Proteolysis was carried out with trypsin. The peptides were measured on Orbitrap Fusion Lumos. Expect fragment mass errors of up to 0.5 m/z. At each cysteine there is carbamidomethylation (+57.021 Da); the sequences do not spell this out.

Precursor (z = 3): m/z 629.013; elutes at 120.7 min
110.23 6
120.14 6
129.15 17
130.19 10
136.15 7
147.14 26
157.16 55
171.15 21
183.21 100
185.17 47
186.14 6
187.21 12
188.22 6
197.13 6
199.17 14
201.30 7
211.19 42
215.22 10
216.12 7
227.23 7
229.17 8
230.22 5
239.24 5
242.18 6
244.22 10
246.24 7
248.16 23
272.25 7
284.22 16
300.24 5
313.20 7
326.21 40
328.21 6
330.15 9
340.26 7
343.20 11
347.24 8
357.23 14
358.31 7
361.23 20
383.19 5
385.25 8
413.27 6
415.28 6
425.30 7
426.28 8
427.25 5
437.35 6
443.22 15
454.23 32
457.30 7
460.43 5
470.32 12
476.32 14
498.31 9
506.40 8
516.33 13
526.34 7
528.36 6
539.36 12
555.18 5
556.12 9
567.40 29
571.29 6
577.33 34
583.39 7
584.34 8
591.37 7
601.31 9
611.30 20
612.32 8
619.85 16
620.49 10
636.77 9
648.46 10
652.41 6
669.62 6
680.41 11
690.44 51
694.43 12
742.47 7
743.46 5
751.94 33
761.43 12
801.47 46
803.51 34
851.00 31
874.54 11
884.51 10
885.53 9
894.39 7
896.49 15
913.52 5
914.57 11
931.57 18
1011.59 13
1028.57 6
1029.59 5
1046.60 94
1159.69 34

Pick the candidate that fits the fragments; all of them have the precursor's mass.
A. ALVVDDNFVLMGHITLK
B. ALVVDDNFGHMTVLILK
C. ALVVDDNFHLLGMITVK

ALVVDDNFHLLGMITVK (C). Matched b and y ions stand at 16 for A, 16 for B and 21 for C.

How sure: confident, 99%
Fragment ions: immonium H at 110.23, immonium F at 120.14, y1-H2O at 129.15, y1 at 147.14, a2 at 157.16, b2 at 185.17, y2-NH3 at 229.17, y2 at 246.24, b3 at 284.22, y3-NH3 at 330.15, y3 at 347.24, b4 at 383.19, y4-NH3 at 443.22, y4 at 460.43, a5 at 470.32, b5 at 498.31, b9++ or y9++ at 506.40, y5 at 591.37, y11++ at 636.77, y6 at 648.46, y12++ at 694.43, y13++ at 751.94, y7 at 761.43, y14++ at 801.47, y15++ at 851.00, y8 or b8 at 874.54, y9 or b9 at 1011.59